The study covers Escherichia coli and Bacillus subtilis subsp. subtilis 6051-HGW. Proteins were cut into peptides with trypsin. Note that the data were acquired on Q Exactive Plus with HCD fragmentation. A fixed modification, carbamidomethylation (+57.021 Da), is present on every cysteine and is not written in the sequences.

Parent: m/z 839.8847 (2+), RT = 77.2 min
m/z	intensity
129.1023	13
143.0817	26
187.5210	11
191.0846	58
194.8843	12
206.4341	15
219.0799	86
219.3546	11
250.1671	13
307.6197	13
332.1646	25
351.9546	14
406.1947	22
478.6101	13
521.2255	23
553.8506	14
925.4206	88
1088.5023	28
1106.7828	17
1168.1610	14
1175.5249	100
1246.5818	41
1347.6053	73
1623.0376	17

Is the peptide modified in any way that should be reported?
No, there is none to report.

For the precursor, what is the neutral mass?
The expression (m/z − 1.00728) × 2 evaluates to 1677.755 Da.

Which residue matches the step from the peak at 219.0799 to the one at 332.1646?
Subtraction gives 113.0847, which matches the residue mass of leucine or isoleucine (L/I) (113.0841).

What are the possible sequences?
SMITASYGYALDSDGK
Chance of being right: 99%

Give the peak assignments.
1175.5249 (y11+), 925.4206 (y9+), 219.0799 (b2+), 1347.6053 (y13+), 191.0846 (a2+), 1246.5818 (y12+), 1088.5023 (y10+), 332.1646 (b3+), 521.2255 (y5+), 406.1947 (y4+), 129.1023 (y1-H2O+)